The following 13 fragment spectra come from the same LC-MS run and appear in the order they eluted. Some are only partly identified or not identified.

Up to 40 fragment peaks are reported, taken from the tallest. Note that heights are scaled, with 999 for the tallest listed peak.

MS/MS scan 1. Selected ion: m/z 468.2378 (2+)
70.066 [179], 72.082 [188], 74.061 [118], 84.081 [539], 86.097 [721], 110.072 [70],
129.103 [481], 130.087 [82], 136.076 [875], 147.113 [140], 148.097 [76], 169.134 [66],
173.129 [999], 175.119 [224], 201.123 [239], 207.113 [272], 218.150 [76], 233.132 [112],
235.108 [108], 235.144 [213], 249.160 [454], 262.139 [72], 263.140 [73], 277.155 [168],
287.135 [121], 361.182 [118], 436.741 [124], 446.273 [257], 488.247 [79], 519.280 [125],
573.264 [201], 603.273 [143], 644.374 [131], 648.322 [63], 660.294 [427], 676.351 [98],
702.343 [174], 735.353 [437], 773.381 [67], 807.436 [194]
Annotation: {"y1 +K": 147.113, "y2 +D": 262.139, "y5 +GSL": 519.280, "y6 +E": 648.322, "y7 +S": 735.353, "b2 +SL": 201.123, "y1-H2O": 129.103, "y1-NH3": 130.087, "a2": 173.129, "immonium K-NH3": 84.081, "immonium L/I": 86.097}
Best match: SLSEGSLDK
Confidence in the match: 99%
Mods: none; Cleavages seen: 5 of 8; Cleavage: one end was not made by the enzyme; Order taken from the database: S1-L2, G5-L7

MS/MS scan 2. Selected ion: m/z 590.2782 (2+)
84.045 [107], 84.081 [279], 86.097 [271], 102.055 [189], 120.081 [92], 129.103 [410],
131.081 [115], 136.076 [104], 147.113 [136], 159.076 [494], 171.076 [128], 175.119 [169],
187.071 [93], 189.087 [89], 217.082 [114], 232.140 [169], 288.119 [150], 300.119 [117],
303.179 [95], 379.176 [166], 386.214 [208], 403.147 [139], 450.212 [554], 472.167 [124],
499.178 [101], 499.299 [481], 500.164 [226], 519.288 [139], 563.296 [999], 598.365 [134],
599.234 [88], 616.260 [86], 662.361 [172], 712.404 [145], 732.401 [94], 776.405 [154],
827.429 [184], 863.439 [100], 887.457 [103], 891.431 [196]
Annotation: {"y1 +R": 175.119, "y2 +G": 232.140, "y3 +M(ox)": 379.176, "y4 +A": 450.212, "y5 +L": 563.296, "y6 +V": 662.361, "y7 +N": 776.405, "y8 +D": 891.431, "b2 +TG": 159.076, "b3 +E": 288.119, "b4 +D": 403.147, "b6 +NV": 616.260, "y4-CH4SO": 386.214, "y5-CH4SO": 499.299, "y6-CH4SO": 598.365, "b5-H2O": 499.178, "b5-NH3": 500.164, "b6-NH3": 599.234, "a2": 131.081, "internal GE": 187.071, "immonium E-H2O": 84.045, "immonium L/I": 86.097, "immonium E": 102.055}
Best match: TGEDNVLAM(ox)GR at M+1
Confidence in the match: 99%
Mods: oxidation on M9; Cleavages seen: 9 of 10; Order taken from the database: T1-G2

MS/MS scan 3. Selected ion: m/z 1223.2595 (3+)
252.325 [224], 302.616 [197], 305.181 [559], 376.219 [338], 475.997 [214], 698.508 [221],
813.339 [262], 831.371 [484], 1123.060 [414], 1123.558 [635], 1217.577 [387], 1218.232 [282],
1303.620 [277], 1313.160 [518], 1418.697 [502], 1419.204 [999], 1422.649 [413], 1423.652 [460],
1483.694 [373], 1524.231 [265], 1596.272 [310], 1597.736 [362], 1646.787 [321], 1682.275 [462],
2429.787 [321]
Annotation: {"y3 +SAK": 305.181, "y4 +A": 376.219, "y22 2+": 1123.060, "y27 2+": 1418.697, "y30 2+ +PEE": 1596.272, "y31 2+ +T": 1646.787, "b8": 831.371, "b13": 1422.649, "b29 2+": 1524.231, "y22 2+ isotope": 1123.558, "y27 2+ isotope": 1419.204, "b13 isotope": 1423.652}
Best match: LSSSTPEEPDHNKPVEGTETATRPATNAELMASAK at M+1
Confidence in the match: 60%

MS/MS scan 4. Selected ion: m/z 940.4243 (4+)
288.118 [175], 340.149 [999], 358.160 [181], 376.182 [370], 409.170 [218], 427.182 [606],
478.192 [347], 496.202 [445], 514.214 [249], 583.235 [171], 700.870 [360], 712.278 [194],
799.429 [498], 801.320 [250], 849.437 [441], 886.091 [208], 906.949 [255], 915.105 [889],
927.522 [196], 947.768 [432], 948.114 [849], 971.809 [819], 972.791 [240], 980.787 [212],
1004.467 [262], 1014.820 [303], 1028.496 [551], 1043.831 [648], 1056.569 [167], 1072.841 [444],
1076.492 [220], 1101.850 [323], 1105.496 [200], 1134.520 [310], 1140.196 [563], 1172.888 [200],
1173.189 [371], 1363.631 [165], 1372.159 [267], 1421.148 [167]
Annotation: {"y4": 376.182, "y8": 799.429, "y9 +K": 927.522, "y10 +E": 1056.569, "y13 2+ +SEK": 700.870, "y27 2+": 1421.148, "y27 3+": 947.768, "y28 3+ +V": 980.787, "y29 3+ +A": 1004.467, "y31 3+ +SE": 1076.492, "y32 3+ +S": 1105.496, "y33 3+ +S": 1134.520, "b3 +ELD": 358.160, "y16-H3PO4 2+": 849.437, "y17-H3PO4 2+": 906.949, "y20-H3PO4 2+": 1028.496, "y27-H3PO4 2+": 1372.159, "b3-H2O": 340.149, "b4-H2O": 427.182, "b5-H2O": 514.214, "b8-H2O": 801.320, "internal SEA": 288.118}
Best match: ELDSSSEAVSGNSDKVGADDLS(ph)DSEKEKPNLVGDGK
Confidence in the match: 80%

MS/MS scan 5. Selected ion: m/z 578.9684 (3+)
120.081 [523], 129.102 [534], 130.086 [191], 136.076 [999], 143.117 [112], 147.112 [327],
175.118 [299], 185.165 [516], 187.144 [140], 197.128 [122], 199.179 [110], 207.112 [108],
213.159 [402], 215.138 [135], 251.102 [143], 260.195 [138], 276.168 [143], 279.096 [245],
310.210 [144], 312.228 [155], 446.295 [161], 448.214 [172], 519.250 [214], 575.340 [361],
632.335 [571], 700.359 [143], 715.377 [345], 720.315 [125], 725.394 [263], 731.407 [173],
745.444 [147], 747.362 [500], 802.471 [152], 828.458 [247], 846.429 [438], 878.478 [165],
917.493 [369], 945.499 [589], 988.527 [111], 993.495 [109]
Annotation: {"y1 +K": 147.112, "y2 +I": 260.195, "y4 +SV": 446.295, "y5 +E": 575.340, "y7 +GI": 745.444, "y8 +G": 802.471, "y9 +N(deam)": 917.493, "y10 +A": 988.527, "b2 +FK": 276.168, "b6": 747.362, "y1-H2O": 129.102, "y1-NH3": 130.086, "y4-NH3 2+": 215.138, "immonium F": 120.081}
Best match: FKEVDQAN(deam)GGIESVIK
Confidence in the match: 90%
Mods: deamidation on N8; Cleavages seen: 9 of 15; Order taken from the database: F1-K2, E3-Q6, G10-I11, S13-V14

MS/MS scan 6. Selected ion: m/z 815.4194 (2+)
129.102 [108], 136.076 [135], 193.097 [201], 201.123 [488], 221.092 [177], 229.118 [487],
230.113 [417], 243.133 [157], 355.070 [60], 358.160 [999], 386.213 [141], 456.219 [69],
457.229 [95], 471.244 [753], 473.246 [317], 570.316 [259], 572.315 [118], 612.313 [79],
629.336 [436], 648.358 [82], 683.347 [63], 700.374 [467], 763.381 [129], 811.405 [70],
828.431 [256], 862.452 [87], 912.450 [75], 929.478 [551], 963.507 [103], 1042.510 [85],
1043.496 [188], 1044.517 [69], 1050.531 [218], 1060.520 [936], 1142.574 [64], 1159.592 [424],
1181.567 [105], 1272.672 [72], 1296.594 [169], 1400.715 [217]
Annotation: {"y2 +PN": 230.113, "y3 +R": 386.213, "y4 +S": 473.246, "y5 +V": 572.315, "y6 +G": 629.336, "y7 +A": 700.374, "y8 +Q": 828.431, "y9 +T": 929.478, "y10 +M": 1060.520, "y11 +V": 1159.592, "y12 +L": 1272.672, "b2 +DI": 229.118, "b3 +E": 358.160, "b4 +L": 471.244, "b5 +V": 570.316, "b13": 1400.715, "y4-NH3": 456.219, "y6-NH3": 612.313, "y8-NH3": 811.405, "y10-H2O": 1042.510, "y10-NH3": 1043.496, "b6-H2O": 683.347, "b8-H2O": 912.450, "a2": 201.123, "internal IE": 243.133}
Best match: DIELVMTQAGVSRPN
Confidence in the match: 99%
Mods: none; Cleavages seen: 12 of 14; Cleavage: one end was not made by the enzyme; Order taken from the database: D1-I2, P14-N15

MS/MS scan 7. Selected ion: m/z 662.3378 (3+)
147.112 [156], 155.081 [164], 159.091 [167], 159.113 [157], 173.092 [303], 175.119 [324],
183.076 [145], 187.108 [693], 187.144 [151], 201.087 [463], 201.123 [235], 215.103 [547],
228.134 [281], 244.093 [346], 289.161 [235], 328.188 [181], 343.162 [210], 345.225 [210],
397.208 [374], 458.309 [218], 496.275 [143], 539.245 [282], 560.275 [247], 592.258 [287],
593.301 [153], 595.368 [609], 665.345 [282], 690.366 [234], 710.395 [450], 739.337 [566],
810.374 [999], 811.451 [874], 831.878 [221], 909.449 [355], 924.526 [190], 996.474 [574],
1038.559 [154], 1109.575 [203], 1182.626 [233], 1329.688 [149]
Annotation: {"y1 +R": 175.119, "y3 +AV": 345.225, "y4 +L": 458.309, "y5 +H": 595.368, "y6 +N(deam)": 710.395, "y7 +T": 811.451, "y8 +I": 924.526, "y9 +N": 1038.559, "y11 +GS": 1182.626, "y12 +F": 1329.688, "y12 2+": 665.345, "b2 +EA": 201.087, "b2-H2O": 183.076, "b5-H2O": 539.245, "a2": 173.092, "internal NEV": 343.162}
Best match: EALNEVFGSNITN(deam)HLAVR
Confidence in the match: 90%
Mods: deamidation on N13; Cleavages seen: 11 of 17; Order taken from the database: E1-A2, L3-V6, G8-S9, A16-V17

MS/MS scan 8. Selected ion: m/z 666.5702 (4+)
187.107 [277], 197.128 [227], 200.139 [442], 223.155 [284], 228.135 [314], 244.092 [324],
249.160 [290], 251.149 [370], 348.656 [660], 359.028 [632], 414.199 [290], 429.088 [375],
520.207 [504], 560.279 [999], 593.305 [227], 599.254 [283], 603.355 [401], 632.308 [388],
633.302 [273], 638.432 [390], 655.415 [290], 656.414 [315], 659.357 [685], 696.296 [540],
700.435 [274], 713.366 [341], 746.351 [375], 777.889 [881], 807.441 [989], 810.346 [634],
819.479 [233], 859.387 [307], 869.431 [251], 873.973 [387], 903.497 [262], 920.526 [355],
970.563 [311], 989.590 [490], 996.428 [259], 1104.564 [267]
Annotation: {"y5": 599.254, "y6 2+ +P": 348.656, "y8 +GG": 810.346, "b4": 520.207, "b7 +PEL": 859.387, "b12 2+": 713.366, "b13 2+ +E": 777.889, "internal DAG": 244.092}
Best match: M(ox)KEDPELKPILDEIDAGGPSAM(diox)MK
Confidence in the match: 20%
Other candidates: M(ox)KEDPELKPILDEIDAGGPSAMM(diox)K (20%)

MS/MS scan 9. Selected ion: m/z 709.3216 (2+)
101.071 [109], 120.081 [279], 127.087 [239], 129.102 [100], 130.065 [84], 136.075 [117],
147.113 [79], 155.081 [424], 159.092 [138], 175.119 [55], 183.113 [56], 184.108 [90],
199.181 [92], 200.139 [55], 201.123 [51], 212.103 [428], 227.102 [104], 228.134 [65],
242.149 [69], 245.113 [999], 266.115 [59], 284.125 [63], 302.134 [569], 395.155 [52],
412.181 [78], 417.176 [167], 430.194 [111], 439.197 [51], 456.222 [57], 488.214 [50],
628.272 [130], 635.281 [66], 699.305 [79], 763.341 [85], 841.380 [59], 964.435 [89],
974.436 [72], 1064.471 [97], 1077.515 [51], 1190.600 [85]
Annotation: {"y2 +PE": 245.113, "y3 +G": 302.134, "y4 +Q": 430.194, "y10": 1064.471, "b9": 841.380, "y2-H2O": 227.102, "y3-H2O": 284.125, "y4-H2O": 412.181, "internal GP-CO": 127.087, "internal GP": 155.081, "internal PN-CO": 184.108, "internal PN": 212.103, "internal PFGD": 417.176, "internal PNPF": 456.222, "internal PFGDA": 488.214, "internal PNPFGD": 628.272, "internal PFGDAF": 635.281, "immonium Q": 101.071, "immonium F": 120.081}
Best match: AAPNPFGDAFQGPE
Confidence in the match: 90%
Mods: none; Cleavages seen: 5 of 13; Cleavage: one end was not made by the enzyme; Order taken from the database: A1-N4, P5-A9, P13-E14

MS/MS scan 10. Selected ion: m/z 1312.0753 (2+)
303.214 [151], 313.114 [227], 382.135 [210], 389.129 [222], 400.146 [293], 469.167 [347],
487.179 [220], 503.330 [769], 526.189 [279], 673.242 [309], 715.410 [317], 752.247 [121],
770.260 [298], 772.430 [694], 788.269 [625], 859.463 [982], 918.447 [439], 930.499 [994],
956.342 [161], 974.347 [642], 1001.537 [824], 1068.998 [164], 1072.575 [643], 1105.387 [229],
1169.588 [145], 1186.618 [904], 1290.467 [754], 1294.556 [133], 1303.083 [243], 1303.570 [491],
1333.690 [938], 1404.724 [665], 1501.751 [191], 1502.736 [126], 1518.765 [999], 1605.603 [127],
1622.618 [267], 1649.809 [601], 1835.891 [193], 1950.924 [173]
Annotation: {"y2 +KR": 303.214, "y4 +SL": 503.330, "y6 +PD": 715.410, "y7 +G": 772.430, "y8 +S": 859.463, "y9 +A": 930.499, "y10 +A": 1001.537, "y11 +A": 1072.575, "y12 +N": 1186.618, "y13 +F": 1333.690, "y14 +A": 1404.724, "y15 +N": 1518.765, "y16 +M": 1649.809, "y17 +W": 1835.891, "y17 2+": 918.447, "y18 +D": 1950.924, "y20 2+ +GE": 1068.998, "b4": 313.114, "b5 +S": 400.146, "b6 +S": 487.179, "b8 +GE": 673.242, "b9 +D": 788.269, "b10 +W": 974.347, "b11 +M": 1105.387, "b13 +NA": 1290.467, "b16 +FNA": 1622.618, "y12-NH3": 1169.588, "y15-NH3": 1501.751, "b5-H2O": 382.135, "b6-H2O": 469.167, "b7-H2O": 526.189, "b9-H2O": 770.260, "b10-H2O": 956.342, "b16-NH3": 1605.603, "parent-H2O 2+": 1303.083, "parent-NH3 2+": 1303.570, "internal SGED": 389.129}
Best match: TN(-nh3)GGSSGEDWMNAFNAAASGPDSLKR
Confidence in the match: 70%

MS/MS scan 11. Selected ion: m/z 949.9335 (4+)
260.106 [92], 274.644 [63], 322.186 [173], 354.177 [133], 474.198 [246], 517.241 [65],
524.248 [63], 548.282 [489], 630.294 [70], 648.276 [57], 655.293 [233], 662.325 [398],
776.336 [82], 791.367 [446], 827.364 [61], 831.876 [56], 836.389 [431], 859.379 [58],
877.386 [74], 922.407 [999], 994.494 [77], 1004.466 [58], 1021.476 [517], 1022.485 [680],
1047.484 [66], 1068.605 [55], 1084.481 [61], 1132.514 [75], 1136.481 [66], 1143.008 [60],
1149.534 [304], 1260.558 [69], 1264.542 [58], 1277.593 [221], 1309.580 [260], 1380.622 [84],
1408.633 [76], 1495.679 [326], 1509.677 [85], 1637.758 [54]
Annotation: {"y2 +FR": 322.186, "y4 +PE": 548.282, "y4 2+": 274.644, "y5 +N": 662.325, "y6 +E": 791.367, "y7 +M": 922.407, "y8 +V": 1021.476, "y9 +Q": 1149.534, "y10 +Q": 1277.593, "y11 +M": 1408.633, "y12 +T": 1509.677, "b11": 1022.485, "b15": 1495.679, "y9-NH3": 1132.514, "y10-NH3": 1260.558, "y10-H2O 2+": 630.294, "a11": 994.494, "internal MQ": 260.106, "internal PQQ": 354.177, "internal PNFD": 474.198, "internal PQQY": 517.241}
Best match: SVPTGSHEGGLPNFDPQQYM(ox)QTMQQVMENPEFR at M+1
Confidence in the match: 85%
Mods: oxidation on M20; Cleavages seen: 12 of 32; Order taken from the database: S1-L11, P12-D15, P16-Q21, P30-E31, F32-R33

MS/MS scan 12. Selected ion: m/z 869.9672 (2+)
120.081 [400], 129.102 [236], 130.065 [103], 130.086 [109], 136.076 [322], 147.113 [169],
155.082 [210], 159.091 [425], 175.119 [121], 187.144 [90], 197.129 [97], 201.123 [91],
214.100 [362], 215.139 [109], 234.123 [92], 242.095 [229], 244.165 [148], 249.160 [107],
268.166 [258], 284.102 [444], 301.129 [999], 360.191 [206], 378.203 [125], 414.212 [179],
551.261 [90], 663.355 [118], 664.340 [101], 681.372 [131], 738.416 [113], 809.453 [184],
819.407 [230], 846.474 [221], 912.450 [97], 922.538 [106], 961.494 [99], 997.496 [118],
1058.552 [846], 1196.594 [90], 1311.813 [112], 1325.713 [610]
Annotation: {"y1 +K": 147.113, "y7": 846.474, "y8 +N(deam)": 961.494, "y9 +P": 1058.552, "y12 +PGL": 1325.713, "y12 2+": 663.355, "b2 +WN": 301.129, "b3 +L": 414.212, "b6 +PGL": 681.372, "y1-H2O": 129.102, "y1-NH3": 130.086, "b2-NH3": 284.102, "b5-NH3": 551.261, "b6-NH3": 664.340, "internal PG": 155.082, "internal LPG": 268.166, "immonium W": 159.091}
Best match: WNLPGLPN(deam)GTELWIK
Confidence in the match: 85%
Mods: deamidation on N8; Cleavages seen: 6 of 14; Order taken from the database: W1-N2, P4-L6, G9-I14

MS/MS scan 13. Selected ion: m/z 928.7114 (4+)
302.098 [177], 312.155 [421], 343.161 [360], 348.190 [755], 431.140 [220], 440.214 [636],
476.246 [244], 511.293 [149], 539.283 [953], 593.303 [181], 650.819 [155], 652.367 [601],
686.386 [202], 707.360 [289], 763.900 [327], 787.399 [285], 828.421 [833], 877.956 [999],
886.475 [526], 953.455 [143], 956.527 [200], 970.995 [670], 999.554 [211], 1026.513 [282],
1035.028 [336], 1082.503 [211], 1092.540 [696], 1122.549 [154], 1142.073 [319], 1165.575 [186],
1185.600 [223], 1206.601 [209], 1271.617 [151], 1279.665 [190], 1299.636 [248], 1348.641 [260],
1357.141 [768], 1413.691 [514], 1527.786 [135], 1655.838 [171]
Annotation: {"y5": 476.246, "y7 +PI": 686.386, "y9 +RN": 956.527, "y11 +ND": 1185.600, "y11 2+": 593.303, "y12 2+ +D": 650.819, "y13 2+ +L": 707.360, "y14 2+ +I": 763.900, "y15 +E": 1655.838, "y15 2+": 828.421, "y16 2+ +V": 877.956, "y17 2+ +W": 970.995, "y18 2+ +Q": 1035.028, "y19 2+ +D": 1092.540, "y20 2+ +V": 1142.073, "y21 2+ +E": 1206.601, "y23 2+ +GE": 1299.636, "y24 2+ +N(deam)": 1357.141, "b3 +AYI": 348.190, "b7": 787.399, "b8 +V": 886.475, "b9 +I": 999.554, "y18-NH3 2+": 1026.513, "y24-NH3 2+": 1348.641, "internal N(deam)GE": 302.098, "internal PVD": 312.155, "internal VDQ": 343.161, "internal N(deam)GEE": 431.140, "internal PVDQ": 440.214, "internal PVDQV": 539.283, "internal PVDQVI": 652.367}
Best match: AYIPVDQVIN(deam)GEEVDQWVEILDNDRNPIQGGSK
Confidence in the match: 90%
Other candidates: AYIPVDQVINGEEVDQWVEILDNDRNPIQGGSK at M+1 (5%)
Mods: deamidation on N10; Cleavages seen: 19 of 32; Order taken from the database: A1-I3, P4-Q7, G11-E12, N23-D24, R25-N26, P27-I28, Q29-K33

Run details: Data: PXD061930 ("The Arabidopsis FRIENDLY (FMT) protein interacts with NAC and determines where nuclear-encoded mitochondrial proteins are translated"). Organism(s): Arabidopsis thaliana. The study asks which proteins are near the Arabidopsis FRIENDLY (FMT) protein during translation, using TurboID proximity labelling. Seedlings expressing Turbo-FMT or the Turbo-YFP control were labelled with biotin, with or without prior cycloheximide to block translation. Biotinylated proteins were purified and identified by LC-MS/MS. Sample details: material: seedlings; time: 8 days growth, 6 h biotin labelling; medium: liquid medium; extract: streptavidin-purified biotinylated proteins, on-bead trypsin digest. Digestion: trypsin. MS instrument: Q Exactive Plus.